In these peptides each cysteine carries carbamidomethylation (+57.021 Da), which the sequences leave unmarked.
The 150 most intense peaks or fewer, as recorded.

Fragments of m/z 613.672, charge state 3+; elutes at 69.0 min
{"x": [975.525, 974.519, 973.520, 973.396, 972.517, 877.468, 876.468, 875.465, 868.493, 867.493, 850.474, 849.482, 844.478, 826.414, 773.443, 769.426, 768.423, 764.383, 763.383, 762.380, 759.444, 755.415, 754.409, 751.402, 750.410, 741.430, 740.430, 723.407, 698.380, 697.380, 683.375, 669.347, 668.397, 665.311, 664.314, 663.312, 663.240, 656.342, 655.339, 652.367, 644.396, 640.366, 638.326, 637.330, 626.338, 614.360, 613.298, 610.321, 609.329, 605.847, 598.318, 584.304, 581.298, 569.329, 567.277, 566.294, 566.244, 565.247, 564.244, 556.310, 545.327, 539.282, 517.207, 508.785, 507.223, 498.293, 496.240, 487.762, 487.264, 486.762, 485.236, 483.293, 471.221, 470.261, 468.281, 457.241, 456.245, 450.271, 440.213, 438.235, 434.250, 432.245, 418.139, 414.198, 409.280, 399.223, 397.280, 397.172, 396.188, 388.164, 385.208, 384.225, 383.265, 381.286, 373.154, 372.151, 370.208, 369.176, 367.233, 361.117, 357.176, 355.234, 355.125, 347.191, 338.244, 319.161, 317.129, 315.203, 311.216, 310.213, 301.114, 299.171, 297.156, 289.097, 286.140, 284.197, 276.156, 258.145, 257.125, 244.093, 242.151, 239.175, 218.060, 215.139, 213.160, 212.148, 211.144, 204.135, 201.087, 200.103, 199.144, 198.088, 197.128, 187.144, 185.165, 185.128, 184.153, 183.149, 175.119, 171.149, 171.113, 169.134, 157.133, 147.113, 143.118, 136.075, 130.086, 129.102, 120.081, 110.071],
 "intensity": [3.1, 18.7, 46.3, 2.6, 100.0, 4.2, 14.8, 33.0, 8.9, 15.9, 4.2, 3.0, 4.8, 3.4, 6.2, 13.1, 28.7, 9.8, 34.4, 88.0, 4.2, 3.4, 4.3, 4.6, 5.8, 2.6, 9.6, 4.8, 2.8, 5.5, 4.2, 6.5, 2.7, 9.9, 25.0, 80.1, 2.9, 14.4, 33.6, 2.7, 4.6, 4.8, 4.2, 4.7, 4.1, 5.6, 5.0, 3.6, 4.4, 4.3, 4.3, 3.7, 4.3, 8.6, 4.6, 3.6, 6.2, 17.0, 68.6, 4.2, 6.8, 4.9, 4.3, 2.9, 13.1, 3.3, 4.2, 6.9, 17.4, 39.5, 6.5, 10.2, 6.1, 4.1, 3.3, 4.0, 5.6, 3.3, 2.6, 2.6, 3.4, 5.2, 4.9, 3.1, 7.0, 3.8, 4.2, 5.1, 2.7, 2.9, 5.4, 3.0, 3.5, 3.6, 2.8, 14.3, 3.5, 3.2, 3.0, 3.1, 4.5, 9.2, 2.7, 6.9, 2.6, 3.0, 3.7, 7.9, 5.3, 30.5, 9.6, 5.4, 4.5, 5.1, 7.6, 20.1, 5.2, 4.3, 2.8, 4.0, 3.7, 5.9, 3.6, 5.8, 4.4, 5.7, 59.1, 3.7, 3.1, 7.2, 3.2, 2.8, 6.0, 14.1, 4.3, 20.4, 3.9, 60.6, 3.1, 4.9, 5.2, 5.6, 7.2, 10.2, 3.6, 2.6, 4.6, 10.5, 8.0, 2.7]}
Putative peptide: LAVAQGDLVPLVVGCAEK
Conf.: near certain, 99%
Modified residues: only the fixed ones
Formula: C81H139N21O25S
Theoretical neutral mass: 1837.9972 Da
Share of listed intensity explained: 79%
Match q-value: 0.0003
Stretches of unproven order: L1-A2, G6-D7
Peaks accounted for: y1 +K 147.113, y2 +E 276.156, y3 +A 347.191, y4 +C 507.223, y5 +G 564.244, y6 +V 663.312, y7 +V 762.380, y8 +L 875.465, y8^2 438.235, y9 +P 972.517, y9^2 486.762, b2 +LA 185.128, b3 +V 284.197, b4 +A 355.234, b5 +Q 483.293, b7 +GD 655.339, b8 +L 768.423, b9 +V 867.493, y1-H2O 129.102, y1-NH3 130.086, y2-H2O 258.145, b7-H2O 637.330, b8-H2O 750.410, b8-NH3 751.402, b9-H2O 849.482, b9-NH3 850.474, a2 157.133, a8 740.430, internal AV-CO 143.118, internal VP-CO 169.134, internal AV 171.113, internal VV-CO 171.149, internal PL-CO 183.149, internal LV-CO 185.165, internal VP 197.128, internal VV 199.144, internal AQ 200.103, internal AE 201.087, internal PL 211.144, internal LV 213.160, internal GC 218.060, internal AVA 242.151, internal AQG 257.125, internal GDL 286.140, internal GCA 289.097, internal VAQ 299.171, internal QGD 301.114, internal LVP 310.213, internal VGC 317.129, internal CAE 361.117, internal AVAQ 370.208, internal AQGD 372.151, internal GDLV 385.208, internal VGCA 388.164, internal VPLV 409.280, internal QGDL 414.198, internal GCAE 418.139, internal PL-CO 13C 184.153, internal PL 13C 212.148, internal LVP 13C 311.216, internal AQGD 13C 373.154, y9^2 13C 487.264, y9^2 13C2 487.762, y5 13C 565.247, b7 13C 656.342, y6 13C 664.314, y6 13C2 665.311, a8 13C 741.430, y7 13C 763.383, y7 13C2 764.383, b8 13C 769.426, b9 13C 868.493, y8 13C 876.468, y8 13C2 877.468, y9 13C 973.520, y9 13C2 974.519, y9 13C3 975.525

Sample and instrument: The peptides result from digestion with trypsin. Note that the data were acquired on Orbitrap Exploris 480 with HCD fragmentation.